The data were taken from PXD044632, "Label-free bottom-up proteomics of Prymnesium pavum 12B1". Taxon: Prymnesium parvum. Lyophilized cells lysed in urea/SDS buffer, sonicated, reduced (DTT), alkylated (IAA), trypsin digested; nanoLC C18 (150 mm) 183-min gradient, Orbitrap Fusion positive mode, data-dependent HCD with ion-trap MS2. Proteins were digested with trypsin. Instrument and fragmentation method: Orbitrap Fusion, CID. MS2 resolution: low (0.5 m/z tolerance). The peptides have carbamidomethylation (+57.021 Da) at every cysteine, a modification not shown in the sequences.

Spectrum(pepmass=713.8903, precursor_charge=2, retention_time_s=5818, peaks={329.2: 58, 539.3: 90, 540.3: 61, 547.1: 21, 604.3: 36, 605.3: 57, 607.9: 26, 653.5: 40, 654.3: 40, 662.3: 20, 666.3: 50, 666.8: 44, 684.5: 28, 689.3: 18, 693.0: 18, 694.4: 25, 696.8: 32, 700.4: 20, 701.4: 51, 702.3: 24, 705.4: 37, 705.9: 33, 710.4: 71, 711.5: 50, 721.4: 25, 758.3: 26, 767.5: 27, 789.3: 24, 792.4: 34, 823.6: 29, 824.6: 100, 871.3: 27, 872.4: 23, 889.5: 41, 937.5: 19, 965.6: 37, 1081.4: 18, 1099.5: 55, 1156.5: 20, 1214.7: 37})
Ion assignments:
* 329.2 = y3
* 539.3 = y5
* 653.5 = y6
* 710.4 = y7
* 823.6 = y8
* 604.3 = b5
* 700.4 = b6-NH3
* 705.4 = p-H2O(2+)
Putative IDs:
1. NVYNLLGNPLGPR | 90%
Modifications: none
Precursor error: -4.8 ppm
Explained intensity: 26%
Backbone bonds with an ion: 5 of 12
Protein's organism: Prymnesium parvum
Neutral mass: 1425.766 Da